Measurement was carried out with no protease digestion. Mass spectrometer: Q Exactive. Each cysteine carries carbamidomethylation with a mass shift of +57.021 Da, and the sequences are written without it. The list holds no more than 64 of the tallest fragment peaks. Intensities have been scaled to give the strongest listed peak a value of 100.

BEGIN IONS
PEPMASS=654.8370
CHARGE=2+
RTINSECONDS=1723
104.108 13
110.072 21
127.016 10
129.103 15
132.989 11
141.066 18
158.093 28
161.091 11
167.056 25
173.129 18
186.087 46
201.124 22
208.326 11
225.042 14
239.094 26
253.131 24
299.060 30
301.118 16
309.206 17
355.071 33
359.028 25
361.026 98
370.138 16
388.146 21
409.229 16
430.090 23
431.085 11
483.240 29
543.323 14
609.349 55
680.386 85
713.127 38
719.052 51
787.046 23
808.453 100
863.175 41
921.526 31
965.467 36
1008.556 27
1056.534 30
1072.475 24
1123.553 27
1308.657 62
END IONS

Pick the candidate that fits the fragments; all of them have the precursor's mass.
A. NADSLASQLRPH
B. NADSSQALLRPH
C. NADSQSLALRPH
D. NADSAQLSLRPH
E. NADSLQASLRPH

E, namely NADSLQASLRPH. Count the b and y ions that match: 9 for A, 8 for B, 8 for C, 9 for D and 11 for E.

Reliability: 99%
Interpreted peaks:
ion	m/z
imm H	110.07
a2	158.09
b2	186.09
y2	253.13
b3	301.12
b4-H2O	370.14
b4	388.15
y3	409.23
y5	609.35
y6	680.39
y7	808.45
y8	921.53
y9	1008.56
b10	1056.53